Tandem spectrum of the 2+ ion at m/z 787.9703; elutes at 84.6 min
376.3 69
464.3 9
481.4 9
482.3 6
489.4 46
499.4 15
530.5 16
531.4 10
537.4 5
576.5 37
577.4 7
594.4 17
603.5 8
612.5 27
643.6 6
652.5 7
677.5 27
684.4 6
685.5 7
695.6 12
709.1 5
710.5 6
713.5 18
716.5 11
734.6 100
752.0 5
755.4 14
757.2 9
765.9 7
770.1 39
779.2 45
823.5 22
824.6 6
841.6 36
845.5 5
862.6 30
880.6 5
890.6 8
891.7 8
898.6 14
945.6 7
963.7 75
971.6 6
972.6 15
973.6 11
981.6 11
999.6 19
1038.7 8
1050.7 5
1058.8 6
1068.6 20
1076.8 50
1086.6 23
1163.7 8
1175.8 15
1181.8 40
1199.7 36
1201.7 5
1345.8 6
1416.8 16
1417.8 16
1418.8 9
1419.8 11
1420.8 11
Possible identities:
1. GTIQVITQGTSLK(tmt): secure
Modifications: a TMT 6/10/11-plex tag on K13
Formula: C66[13C]4H124N17[15N]O22
Theoretical neutral mass: 1573.9242 Da
Protein match: D-3-phosphoglycerate dehydrogenase (PHGDH, O43175)
Labelled peaks: 376.3 y1 | 489.4 y2 | 576.5 y3 | 677.5 y4 | 734.6 y5 | 862.6 y6 | 963.7 y7 | 1076.8 y8 | 1175.8 y9 | 652.5 y10++ | 1416.8 y11 | 709.1 y11++ | 499.4 b5 | 612.5 b6 | 713.5 b7 | 841.6 b8 | 898.6 b9 | 999.6 b10 | 1086.6 b11 | 1199.7 b12 | 716.5 y5-H2O | 845.5 y6-NH3 | 945.6 y7-H2O | 1058.8 y8-H2O | 643.6 y10-H2O++ | 481.4 b5-H2O | 594.4 b6-H2O | 695.6 b7-H2O | 823.5 b8-H2O | 880.6 b9-H2O | 981.6 b10-H2O | 1068.6 b11-H2O | 1181.8 b12-H2O | 685.5 a7 | 971.6 a10 | 779.2 prec-H2O++ | 577.4 y3 M+1 | 1417.8 y11 M+1

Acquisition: Organism of origin: Homo sapiens. Conditions of this sample: run type: fraction series; strain: Jurkat; material: cells; health: T-cell acute lymphoblastic leukemia cell line; time: 4 hours; tmt channels: vehicle (DMSO) x3, ALV1 1 µM, ALV2 1 µM; fraction: 17. Enzyme: trypsin. Instrument: Orbitrap Fusion Lumos; fragmentation: CID. Fragment tolerance: 0.5 m/z.